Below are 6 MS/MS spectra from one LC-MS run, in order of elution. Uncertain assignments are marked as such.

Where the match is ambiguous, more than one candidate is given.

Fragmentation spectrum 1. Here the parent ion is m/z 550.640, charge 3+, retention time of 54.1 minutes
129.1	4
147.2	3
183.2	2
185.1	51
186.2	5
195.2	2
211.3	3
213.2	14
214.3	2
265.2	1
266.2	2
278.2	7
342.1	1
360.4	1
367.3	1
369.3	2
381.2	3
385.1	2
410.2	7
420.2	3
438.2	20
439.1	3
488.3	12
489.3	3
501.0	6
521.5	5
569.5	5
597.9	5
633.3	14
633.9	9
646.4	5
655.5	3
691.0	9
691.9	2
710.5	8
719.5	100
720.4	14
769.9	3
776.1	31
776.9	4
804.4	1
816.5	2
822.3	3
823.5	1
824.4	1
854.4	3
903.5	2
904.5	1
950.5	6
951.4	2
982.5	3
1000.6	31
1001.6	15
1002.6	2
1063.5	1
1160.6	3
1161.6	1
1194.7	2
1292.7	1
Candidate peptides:
* VLGN[+0.9840]AGHPSSLKPIMK, 98%
Annotated peaks: y1 = 147.2 | y2 = 278.2 | y4 = 488.3 | y9 = 1000.6 | y9++ = 501.0 | y10++ = 569.5 | y11 = 1194.7 | y11++ = 597.9 | y13++ = 691.0 | y14++ = 719.5 | y15++ = 776.1 | b2 = 213.2 | y1-H2O = 129.1 | y14-H2O++ = 710.5 | b2-H2O = 195.2 | b5-H2O = 438.2 | a2 = 185.1 | y12++ or b7-NH3 = 633.3 | b5-H2O 13C = 439.1 | y4 13C = 489.3 | y9 13C = 1001.6

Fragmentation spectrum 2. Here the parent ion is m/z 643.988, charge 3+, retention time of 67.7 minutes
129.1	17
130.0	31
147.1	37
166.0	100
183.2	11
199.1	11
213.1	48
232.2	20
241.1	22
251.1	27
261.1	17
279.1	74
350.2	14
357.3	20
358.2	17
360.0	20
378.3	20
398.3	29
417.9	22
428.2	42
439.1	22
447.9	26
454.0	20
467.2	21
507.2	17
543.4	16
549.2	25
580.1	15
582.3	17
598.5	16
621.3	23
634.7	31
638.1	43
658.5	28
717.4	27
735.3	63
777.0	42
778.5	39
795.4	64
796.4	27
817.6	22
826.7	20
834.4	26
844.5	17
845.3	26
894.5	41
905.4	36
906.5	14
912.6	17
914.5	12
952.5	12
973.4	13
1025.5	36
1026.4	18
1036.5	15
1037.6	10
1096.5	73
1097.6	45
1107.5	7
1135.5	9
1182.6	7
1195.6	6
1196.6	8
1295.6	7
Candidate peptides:
* [+27.9949]-HLVENNVAMVHDDAPLK, 80%
Annotated peaks: y1 = 147.1 | y3 = 357.3 | y4 = 428.2 | y5 = 543.4 | y6 = 658.5 | y7 = 795.4 | y7++ = 398.3 | y8 = 894.5 | y8++ = 447.9 | y9 = 1025.5 | y10 = 1096.5 | y10++ = 549.2 | y11 = 1195.6 | y11++ = 598.5 | y14++ = 777.0 | b1 = 166.0 | b2 = 279.1 | b3 = 378.3 | b4 = 507.2 | b5 = 621.3 | b6 = 735.3 | b7 = 834.4 | b7++ = 417.9 | b8 = 905.4 | b9 = 1036.5 | b10 = 1135.5 | y1-H2O = 129.1 | y1-NH3 = 130.0 | b2-H2O = 261.1 | b14-H2O++ = 778.5 | a2 = 251.1 | a3 = 350.2 | a10 = 1107.5 | parent-H2O+++ = 638.1 | y7 13C = 796.4 | b8 13C = 906.5 | y9 13C = 1026.4 | b9 13C = 1037.6 | y10 13C = 1097.6

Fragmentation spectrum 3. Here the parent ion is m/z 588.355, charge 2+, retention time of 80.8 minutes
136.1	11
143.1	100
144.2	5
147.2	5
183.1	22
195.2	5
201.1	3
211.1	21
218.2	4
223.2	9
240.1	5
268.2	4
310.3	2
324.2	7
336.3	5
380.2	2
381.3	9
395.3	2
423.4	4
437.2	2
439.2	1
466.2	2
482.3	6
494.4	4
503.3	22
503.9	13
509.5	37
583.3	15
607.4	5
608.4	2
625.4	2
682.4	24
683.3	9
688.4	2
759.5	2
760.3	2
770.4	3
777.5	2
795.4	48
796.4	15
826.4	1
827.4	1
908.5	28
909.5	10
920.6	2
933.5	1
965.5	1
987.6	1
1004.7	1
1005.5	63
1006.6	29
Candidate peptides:
* LPK[+42.0106]IVTTYAK, 90%
Annotated peaks: y1 = 147.2 | y2 = 218.2 | y4 = 482.3 | y5 = 583.3 | y6 = 682.4 | y7 = 795.4 | b2 = 211.1 | b4 = 494.4 | y2-NH3 = 201.1 | a2 = 183.1 | y3 or b3 = 381.3 | immonium Y = 136.1 | y6 13C = 683.3 | y7 13C = 796.4

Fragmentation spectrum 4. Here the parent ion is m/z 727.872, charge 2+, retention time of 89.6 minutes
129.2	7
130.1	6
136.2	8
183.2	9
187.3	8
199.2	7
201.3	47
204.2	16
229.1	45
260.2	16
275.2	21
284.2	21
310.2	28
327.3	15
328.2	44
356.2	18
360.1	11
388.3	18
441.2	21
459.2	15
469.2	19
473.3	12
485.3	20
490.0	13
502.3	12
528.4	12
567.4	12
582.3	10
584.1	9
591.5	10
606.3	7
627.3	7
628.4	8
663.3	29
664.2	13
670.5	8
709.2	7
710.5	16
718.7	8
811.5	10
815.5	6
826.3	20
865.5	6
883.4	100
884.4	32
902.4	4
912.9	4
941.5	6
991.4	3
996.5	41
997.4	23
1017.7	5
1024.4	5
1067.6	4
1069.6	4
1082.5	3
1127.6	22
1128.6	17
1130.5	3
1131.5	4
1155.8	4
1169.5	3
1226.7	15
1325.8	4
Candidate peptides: no confident match

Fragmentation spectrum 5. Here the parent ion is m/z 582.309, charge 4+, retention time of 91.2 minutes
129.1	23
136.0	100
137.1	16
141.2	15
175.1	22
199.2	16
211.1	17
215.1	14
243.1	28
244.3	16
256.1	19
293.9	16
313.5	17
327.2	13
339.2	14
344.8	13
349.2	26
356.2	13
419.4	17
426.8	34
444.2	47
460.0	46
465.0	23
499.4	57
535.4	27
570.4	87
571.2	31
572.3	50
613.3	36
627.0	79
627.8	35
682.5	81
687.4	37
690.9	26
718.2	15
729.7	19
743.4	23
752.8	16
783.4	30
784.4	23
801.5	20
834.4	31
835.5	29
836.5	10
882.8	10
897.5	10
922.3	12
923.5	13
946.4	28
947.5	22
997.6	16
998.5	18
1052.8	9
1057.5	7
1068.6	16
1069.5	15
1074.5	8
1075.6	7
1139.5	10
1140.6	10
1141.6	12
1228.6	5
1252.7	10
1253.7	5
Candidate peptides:
* [+57.0215]-ADQKLLGYQLAAYFDKPTAR, 35%
* AD[+57.0215]QKLLGYQLAAYFDKPTAR, 25%
* ADQK[+57.0215]LLGYQLAAYFDKPTAR, 10%
Annotated peaks for the leading candidate: y1 = 175.1 | y4 = 444.2 | y5 = 572.3 | y6 = 687.4 | y7 = 834.4 | y8 = 997.6 | y8++ = 499.4 | y9 = 1068.6 | y10 = 1139.5 | y10++ = 570.4 | y11 = 1252.7 | y11++ = 627.0 | y12++ = 690.9 | b1 = 129.1 | b5 = 613.3 | b7 = 783.4 | b8 = 946.4 | b9 = 1074.5 | b19+++ = 718.2 | b9-NH3 = 1057.5 | immonium Y = 136.0 | b9 13C = 1075.6 | y11 13C = 1253.7

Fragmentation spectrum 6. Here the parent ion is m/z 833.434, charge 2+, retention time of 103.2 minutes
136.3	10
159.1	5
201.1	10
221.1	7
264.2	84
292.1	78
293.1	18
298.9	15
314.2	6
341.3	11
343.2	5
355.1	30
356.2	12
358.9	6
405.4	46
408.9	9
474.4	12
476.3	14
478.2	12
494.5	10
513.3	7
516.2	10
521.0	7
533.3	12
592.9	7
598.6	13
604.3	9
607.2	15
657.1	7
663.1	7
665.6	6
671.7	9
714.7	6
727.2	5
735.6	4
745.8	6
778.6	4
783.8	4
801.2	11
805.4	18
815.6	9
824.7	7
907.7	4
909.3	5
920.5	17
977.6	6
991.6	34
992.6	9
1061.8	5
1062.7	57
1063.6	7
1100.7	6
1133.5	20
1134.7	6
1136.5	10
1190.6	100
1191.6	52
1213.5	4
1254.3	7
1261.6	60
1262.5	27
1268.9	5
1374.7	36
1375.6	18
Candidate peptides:
* [+57.0215]-AYLAGAAADVVEFGVR, 70%
Annotated peaks: y4 = 478.2 | y5 = 607.2 | y7 = 805.4 | y8 = 920.5 | y9 = 991.6 | y10 = 1062.7 | y11 = 1133.5 | y12 = 1190.6 | y13 = 1261.6 | y14 = 1374.7 | b2 = 292.1 | b3 = 405.4 | b4 = 476.3 | b5 = 533.3 | b6 = 604.3 | y3-NH3 = 314.2 | b5-NH3 = 516.2 | a2 = 264.2 | y9 13C = 992.6 | y10 13C = 1063.6 | y11 13C = 1134.7 | y12 13C = 1191.6 | y13 13C = 1262.5 | y14 13C = 1375.6

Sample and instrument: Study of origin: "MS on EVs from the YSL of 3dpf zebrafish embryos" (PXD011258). Species sampled: Danio rerio. The study characterises extracellular vesicles (exosomes) in zebrafish using CD63-pHluorin as a marker. EVs from cultured zebrafish fibroblasts were profiled first. Then EVs from dissociated 3 dpf embryos expressing CD63-pHluorin in the yolk syncytial layer were enriched by GFP-trap and compared with a background pull-down from non-expressing control embryos. Experimental condition: material: extracellular vesicles. The digest was prepared with trypsin. Fragmentation was carried out by HCD, with LTQ Orbitrap as the instrument. Low-resolution MS/MS; allow 0.5 m/z on fragment masses.